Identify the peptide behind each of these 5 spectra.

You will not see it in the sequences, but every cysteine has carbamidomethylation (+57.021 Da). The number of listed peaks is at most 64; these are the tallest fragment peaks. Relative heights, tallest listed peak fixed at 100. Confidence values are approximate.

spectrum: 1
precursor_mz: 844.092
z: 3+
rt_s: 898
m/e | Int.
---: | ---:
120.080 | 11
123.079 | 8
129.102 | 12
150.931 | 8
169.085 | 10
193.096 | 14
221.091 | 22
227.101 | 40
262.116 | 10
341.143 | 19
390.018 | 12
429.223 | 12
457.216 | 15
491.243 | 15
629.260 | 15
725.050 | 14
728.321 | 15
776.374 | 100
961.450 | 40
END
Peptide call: GYVHGDVKPENFLLGQPSTSQEK (confidence 90%)
Neutral mass: 2529.254 Da
Fragment assignments:
120.080 imm F
129.102 y1-H2O
193.096 a2
221.091 b2
227.101 internal PE
262.116 internal NF
341.143 internal PEN
429.223 a4
457.216 b4
491.243 y4
629.260 b6
776.374 y7
961.450 y9

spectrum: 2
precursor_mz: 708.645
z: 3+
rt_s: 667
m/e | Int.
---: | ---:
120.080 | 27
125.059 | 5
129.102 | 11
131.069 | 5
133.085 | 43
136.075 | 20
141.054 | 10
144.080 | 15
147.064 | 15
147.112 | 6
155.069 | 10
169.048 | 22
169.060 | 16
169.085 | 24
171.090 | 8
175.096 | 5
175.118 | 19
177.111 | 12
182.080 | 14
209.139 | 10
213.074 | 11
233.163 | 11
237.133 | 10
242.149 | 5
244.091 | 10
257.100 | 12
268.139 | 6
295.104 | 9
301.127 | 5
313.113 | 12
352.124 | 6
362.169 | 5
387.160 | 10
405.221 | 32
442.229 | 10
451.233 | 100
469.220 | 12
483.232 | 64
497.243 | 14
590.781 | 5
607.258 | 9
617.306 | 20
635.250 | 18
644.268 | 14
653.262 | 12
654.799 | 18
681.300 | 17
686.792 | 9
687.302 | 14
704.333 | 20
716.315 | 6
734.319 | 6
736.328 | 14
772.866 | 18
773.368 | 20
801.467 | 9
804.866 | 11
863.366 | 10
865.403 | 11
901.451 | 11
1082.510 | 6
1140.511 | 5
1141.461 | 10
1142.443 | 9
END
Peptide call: EGGSGQHVEYDQRPDM[Oxidation]FR (confidence 99%)
Neutral mass: 2122.913 Da
Fragment assignments:
120.080 imm F
136.075 imm Y
169.060 b2-H2O
175.118 y1
244.091 b3
313.113 b4-H2O
405.221 y3-CH4SO
451.233 y7-CH4SO^2+
469.220 y3
483.232 y7^2+
497.243 internal DQRP
635.250 b7-H2O
644.268 b12^2+
653.262 b7
654.799 y10-CH4SO^2+
681.300 y5
686.792 y10^2+
704.333 y11-CH4SO^2+
734.319 b8-H2O
736.328 y11^2+
772.866 y12-CH4SO^2+
773.368 y12-CH4SO^2+ iso1
804.866 y12^2+
863.366 b9-H2O
1141.461 b11-H2O
1142.443 b11-NH3

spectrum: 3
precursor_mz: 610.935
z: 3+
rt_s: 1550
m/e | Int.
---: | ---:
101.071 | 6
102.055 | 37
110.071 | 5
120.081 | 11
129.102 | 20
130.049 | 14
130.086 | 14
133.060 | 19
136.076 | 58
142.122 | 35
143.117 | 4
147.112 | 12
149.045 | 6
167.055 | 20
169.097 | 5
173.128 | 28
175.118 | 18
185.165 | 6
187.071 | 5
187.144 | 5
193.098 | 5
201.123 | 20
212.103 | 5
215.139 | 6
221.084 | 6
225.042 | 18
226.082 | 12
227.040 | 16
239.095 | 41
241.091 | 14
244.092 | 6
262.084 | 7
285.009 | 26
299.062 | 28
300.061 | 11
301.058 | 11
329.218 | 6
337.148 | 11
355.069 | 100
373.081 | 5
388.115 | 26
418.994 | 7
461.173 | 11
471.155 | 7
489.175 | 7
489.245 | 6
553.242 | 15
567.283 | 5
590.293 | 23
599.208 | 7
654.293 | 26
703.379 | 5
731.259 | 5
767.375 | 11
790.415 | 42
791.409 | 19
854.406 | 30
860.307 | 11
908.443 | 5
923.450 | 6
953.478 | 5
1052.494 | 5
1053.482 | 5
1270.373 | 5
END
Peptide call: EEM[Oxidation]TQNEVSITCM[Oxidation]VK (confidence 90%)
Neutral mass: 1829.783 Da
Fragment assignments:
101.071 imm Q
102.055 a1
129.102 y1-H2O
130.086 y1-NH3
147.112 y1
329.218 y3-CH4SO
388.115 b3-H2O
489.245 y4-CH4SO
553.242 y4
590.293 y5-CH4SO
654.293 y5
703.379 y6-CH4SO
731.259 b6-H2O
767.375 y6
854.406 y7
860.307 b7-H2O
953.478 y8

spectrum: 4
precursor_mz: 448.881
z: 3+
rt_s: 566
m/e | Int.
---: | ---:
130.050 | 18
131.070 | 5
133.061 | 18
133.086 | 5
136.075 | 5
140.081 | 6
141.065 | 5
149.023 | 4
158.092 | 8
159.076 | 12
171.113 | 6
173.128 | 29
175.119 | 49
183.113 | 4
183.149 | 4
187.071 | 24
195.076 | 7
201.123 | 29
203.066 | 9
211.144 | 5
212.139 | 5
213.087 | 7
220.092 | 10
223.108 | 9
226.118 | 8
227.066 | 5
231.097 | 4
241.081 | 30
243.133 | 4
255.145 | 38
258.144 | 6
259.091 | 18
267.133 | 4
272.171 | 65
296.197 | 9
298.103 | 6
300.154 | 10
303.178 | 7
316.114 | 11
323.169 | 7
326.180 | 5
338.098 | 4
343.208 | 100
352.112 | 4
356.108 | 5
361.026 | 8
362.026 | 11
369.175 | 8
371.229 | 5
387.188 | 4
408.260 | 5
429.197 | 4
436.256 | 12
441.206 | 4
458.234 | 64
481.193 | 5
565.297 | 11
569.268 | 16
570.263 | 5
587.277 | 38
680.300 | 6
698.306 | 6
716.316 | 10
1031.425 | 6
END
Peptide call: LSIGEEEEDAPR (confidence 99%)
Neutral mass: 1343.621 Da
Fragment assignments:
158.092 y1-NH3
159.076 internal GE-CO
171.113 internal IG
173.128 a2
175.119 y1
183.113 b2-H2O
187.071 internal GE
201.123 b2
231.097 internal EE-CO
241.081 internal EE-H2O
255.145 y2-NH3
258.144 internal SIG
259.091 internal EE
272.171 y2
296.197 b3-H2O
298.103 internal GEE-H2O
300.154 internal IGE
316.114 internal GEE
326.180 y3-NH3
343.208 y3
371.229 b4
387.188 internal SIGE
429.197 internal IGEE
441.206 y4-NH3
458.234 y4
569.268 y5-H2O
587.277 y5
698.306 y6-H2O
716.316 y6
1031.425 y9

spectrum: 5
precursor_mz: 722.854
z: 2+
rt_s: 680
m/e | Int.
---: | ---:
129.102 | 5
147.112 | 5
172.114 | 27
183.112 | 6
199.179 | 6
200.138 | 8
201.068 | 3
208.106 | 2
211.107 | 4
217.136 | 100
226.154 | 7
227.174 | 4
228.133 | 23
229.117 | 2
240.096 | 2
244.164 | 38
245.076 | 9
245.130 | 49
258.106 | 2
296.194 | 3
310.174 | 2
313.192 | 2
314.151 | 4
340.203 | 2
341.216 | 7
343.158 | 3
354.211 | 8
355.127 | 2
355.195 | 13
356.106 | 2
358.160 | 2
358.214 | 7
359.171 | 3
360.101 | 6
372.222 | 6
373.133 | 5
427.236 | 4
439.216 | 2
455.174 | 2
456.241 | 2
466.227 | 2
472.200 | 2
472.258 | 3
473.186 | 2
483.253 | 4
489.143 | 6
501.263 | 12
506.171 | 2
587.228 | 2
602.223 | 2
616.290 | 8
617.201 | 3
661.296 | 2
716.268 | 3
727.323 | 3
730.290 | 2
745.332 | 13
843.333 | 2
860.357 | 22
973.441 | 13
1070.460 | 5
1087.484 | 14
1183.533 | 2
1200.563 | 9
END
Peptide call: MLLNLDEDEQPK (confidence 99%)
Neutral mass: 1443.693 Da
Fragment assignments:
129.102 y1-H2O
147.112 y1
199.179 internal LL-CO
200.138 internal LN-CO
217.136 a2
226.154 y2-H2O
227.174 internal LL
228.133 internal LN
229.117 internal LD
240.096 internal EQ-H2O
244.164 y2
245.076 internal DE
245.130 b2
258.106 internal EQ
340.203 b3-H2O
341.216 internal LLN
343.158 internal NLD
354.211 y3-H2O
355.195 y3-NH3
358.160 internal LDE
358.214 b3
360.101 internal DED
372.222 y3
373.133 internal DEQ
456.241 internal LNLD
472.200 internal NLDE
472.258 b4
473.186 internal LDED
483.253 y4-H2O
489.143 internal DEDE
501.263 y4
616.290 y5
727.323 y6-H2O
745.332 y6
843.333 y7-NH3
860.357 y7
973.441 y8
1070.460 y9-NH3
1087.484 y9
1183.533 b10-H2O
1200.563 y10

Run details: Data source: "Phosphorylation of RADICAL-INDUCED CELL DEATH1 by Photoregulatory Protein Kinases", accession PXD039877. The sample was obtained from Arabidopsis thaliana. The study asks which kinases phosphorylate the plant transcriptional co-regulator RCD1 and where. Recombinant GST-RCD1 was phosphorylated in vitro by each of four photoregulatory protein kinases (PPK1-4) or left without kinase, and phosphopeptides were mapped by LC-MS/MS; an in vivo immunoprecipitate of RCD1 from Arabidopsis was also analysed. In vitro kinase assay with GST-RCD1 and GST-PPKs; SDS-PAGE, in-gel trypsin digestion, TiO2 phosphopeptide enrichment. Proteins were digested with trypsin. MS2 spectra: HCD, acquired on Q Exactive HF.